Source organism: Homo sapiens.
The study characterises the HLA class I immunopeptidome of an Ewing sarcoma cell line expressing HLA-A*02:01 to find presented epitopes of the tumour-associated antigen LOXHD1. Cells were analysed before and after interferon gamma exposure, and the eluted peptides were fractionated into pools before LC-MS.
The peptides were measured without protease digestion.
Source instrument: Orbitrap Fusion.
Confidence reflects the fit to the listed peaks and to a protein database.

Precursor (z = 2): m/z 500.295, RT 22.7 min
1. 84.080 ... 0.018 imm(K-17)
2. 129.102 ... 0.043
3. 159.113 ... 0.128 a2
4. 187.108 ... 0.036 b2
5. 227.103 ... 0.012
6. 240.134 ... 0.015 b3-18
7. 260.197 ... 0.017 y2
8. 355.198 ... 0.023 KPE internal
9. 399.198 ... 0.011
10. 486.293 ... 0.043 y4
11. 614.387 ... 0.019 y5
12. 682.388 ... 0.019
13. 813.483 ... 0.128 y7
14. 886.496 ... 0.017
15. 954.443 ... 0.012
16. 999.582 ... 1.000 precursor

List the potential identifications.
SVAQKPEKL
Probability: 99%